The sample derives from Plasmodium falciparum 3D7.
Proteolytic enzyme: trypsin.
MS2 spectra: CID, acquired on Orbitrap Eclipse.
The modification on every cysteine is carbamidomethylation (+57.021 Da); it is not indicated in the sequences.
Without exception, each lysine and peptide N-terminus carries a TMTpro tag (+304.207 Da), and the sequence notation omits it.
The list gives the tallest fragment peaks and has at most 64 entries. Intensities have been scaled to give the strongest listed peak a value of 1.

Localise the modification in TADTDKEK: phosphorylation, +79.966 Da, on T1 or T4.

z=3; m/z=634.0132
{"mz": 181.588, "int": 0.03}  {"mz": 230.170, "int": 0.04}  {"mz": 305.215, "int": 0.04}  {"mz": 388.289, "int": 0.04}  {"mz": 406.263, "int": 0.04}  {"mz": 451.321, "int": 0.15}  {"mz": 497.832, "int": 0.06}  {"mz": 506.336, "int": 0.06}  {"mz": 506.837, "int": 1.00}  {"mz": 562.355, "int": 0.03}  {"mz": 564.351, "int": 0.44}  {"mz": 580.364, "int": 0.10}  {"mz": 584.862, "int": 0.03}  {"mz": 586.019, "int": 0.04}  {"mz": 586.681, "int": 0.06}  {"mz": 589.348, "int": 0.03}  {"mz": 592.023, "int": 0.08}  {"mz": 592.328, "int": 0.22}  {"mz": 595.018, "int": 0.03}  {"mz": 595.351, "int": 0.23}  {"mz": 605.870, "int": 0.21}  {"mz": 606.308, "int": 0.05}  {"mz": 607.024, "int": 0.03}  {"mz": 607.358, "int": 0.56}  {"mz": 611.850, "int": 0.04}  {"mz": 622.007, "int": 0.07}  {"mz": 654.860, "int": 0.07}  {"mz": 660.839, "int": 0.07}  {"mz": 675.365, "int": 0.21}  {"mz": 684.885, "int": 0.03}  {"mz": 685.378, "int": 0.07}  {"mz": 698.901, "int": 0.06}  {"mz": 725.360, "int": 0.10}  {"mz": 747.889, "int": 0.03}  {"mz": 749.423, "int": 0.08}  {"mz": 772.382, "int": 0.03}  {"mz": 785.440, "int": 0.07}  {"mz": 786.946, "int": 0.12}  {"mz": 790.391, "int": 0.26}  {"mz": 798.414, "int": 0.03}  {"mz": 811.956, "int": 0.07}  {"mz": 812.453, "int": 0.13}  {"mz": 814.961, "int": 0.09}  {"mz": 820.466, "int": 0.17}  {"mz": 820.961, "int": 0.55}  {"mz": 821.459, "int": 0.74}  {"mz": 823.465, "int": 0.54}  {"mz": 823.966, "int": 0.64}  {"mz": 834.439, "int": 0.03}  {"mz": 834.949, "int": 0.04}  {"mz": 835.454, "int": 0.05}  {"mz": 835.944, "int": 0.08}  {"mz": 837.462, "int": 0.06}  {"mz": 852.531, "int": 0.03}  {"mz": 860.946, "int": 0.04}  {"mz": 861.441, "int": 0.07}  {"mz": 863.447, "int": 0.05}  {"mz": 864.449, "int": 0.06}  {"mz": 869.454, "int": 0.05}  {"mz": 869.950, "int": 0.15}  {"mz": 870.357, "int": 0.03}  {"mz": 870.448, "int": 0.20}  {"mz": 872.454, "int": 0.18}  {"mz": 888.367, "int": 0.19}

There is a fit between b1 at 406.263, b3 at 592.328 and y5(2+) at 654.860 and T4, and none between b1 at 406.263, b3 at 592.328 and y5(2+) at 654.860 and T1. T4 bears the modification, and the peptide is TADT[Phospho]DKEK.

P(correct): 0.99
Assignments: cleaved tag at 305.215, b1 at 406.263, y1 at 451.321, y3-H2O(2+) at 497.832, y3(2+) at 506.837, y2-H2O at 562.355, y4(2+) at 564.351, y2 at 580.364, b3 at 592.328, y5-H3PO4(2+) at 605.870, b6-H3PO4(2+) at 611.850, y5(2+) at 654.860, b6(2+) at 660.839, b4-H3PO4 at 675.365, y7-H3PO4(2+) at 698.901, b7(2+) at 725.360, y7(2+) at 747.889, b5-H3PO4 at 790.391, b5-H2O at 870.357, b5 at 888.367